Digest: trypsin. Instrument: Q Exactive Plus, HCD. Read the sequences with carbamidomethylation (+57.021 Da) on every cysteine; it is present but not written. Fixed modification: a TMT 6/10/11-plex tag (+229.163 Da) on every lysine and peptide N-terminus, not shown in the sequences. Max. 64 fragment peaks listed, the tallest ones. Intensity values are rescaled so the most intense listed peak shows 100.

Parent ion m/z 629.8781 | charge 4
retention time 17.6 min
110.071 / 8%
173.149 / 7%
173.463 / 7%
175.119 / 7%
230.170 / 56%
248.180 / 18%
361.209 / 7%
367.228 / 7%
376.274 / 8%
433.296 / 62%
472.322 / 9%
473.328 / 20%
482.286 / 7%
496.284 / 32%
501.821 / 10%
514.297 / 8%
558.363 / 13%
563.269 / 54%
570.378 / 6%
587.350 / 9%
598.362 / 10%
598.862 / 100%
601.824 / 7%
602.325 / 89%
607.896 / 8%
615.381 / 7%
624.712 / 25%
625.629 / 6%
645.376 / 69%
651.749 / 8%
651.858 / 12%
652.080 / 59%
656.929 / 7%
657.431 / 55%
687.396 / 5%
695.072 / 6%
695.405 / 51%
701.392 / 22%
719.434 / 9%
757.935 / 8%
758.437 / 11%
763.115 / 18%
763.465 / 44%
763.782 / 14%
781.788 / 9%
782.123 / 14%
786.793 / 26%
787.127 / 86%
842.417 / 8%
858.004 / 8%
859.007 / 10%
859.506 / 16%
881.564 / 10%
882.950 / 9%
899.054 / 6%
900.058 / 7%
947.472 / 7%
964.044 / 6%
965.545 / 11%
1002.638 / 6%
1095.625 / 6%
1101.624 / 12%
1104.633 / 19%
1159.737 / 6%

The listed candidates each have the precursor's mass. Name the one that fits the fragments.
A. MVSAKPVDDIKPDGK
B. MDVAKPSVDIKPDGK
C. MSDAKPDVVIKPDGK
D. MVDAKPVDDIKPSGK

Best fit: C

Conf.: 99%
Ion assignments: {"376.274": "y1 +K", "433.296": "y2 +G", "645.376": "y4 +PD", "1002.638": "y5 +K", "501.821": "y5^2+", "558.363": "y6^2+ +I", "607.896": "y7^2+ +V", "657.431": "y8^2+ +V", "763.465": "y10^2+ +PD", "652.080": "y12^3+ +AK", "719.434": "y14^3+ +SD", "361.209": "b1 +M", "563.269": "b3 +SD", "496.284": "b5^2+ +AK", "602.325": "b7^2+ +PD", "651.858": "b8^2+ +V", "701.392": "b9^2+ +V", "757.935": "b10^2+ +I", "624.712": "b11^3+ +K", "695.405": "b13^3+ +PD", "881.564": "internal PDVVIK", "230.170": "whole tag", "758.437": "b10^2+ iso1"}